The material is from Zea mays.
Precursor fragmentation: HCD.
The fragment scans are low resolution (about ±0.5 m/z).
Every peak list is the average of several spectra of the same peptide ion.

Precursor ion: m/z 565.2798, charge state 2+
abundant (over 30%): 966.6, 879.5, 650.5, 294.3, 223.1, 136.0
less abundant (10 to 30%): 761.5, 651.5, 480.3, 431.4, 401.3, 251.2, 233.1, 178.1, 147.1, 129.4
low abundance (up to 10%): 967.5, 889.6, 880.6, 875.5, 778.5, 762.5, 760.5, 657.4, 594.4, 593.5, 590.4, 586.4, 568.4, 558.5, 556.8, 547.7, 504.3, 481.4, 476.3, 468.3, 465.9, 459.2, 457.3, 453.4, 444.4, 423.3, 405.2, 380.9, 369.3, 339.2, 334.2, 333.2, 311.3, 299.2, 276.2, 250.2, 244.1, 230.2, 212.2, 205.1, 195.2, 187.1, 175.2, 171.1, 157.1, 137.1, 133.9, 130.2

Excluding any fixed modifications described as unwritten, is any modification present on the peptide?
None.

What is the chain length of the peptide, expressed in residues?
A total of 10 residues.

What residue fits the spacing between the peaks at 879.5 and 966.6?
Peak-to-peak difference 87.1; matches serine (S), residue mass 87.0.

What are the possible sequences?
{"YSTQGLGEFK": "confident, 99%"}

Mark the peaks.
ion	m/z
y1	147.1
a2	223.1
b2-H2O	233.1
b2	251.2
y2-H2O	276.2
y2	294.3
b3-H2O	334.2
y3-H2O	405.2
y3	423.3
y8-H2O^2	431.4
y4 or b4	480.3
y5	593.5
y5+i	594.4
y6	650.5
y6+i	651.5
y7-H2O	760.5
y7-NH3	761.5
y7-NH3+i	762.5
y7	778.5
y8	879.5
y8+i	880.6
y9	966.6
y9+i	967.5

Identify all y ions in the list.
y1, y2, y3, y5, y6, y7, y8 and y9.